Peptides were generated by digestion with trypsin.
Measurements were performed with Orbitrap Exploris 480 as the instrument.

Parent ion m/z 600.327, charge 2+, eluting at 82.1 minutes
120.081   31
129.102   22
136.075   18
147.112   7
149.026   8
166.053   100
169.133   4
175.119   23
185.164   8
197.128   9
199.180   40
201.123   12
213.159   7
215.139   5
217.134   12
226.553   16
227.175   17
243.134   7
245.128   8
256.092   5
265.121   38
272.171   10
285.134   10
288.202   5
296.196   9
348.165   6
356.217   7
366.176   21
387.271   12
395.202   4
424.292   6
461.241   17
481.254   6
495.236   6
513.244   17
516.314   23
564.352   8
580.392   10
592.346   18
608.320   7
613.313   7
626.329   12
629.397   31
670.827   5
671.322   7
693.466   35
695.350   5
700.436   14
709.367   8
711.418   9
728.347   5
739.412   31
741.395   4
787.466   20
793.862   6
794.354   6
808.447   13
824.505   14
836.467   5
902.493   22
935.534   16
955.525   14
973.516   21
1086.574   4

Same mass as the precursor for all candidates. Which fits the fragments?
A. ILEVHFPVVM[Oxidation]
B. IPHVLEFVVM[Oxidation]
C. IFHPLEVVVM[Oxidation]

A

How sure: high, 99%
Fragment matches: {"y1+": 166.053, "a2+": 199.180, "y2+": 265.121, "imm F": 120.081, "b6+": 739.412, "internal EVH": 366.176, "b5+": 592.346, "internal EVHF": 513.244, "b2+": 227.175, "y4+": 461.241, "b8+": 935.534, "y2-CH4SO+": 201.123, "a6+": 711.418, "internal PVV": 296.196, "a5+": 564.352, "b3+": 356.217, "internal EVH-H2O": 348.165, "internal VHFP": 481.254, "b7+": 836.467, "y9+": 1086.574}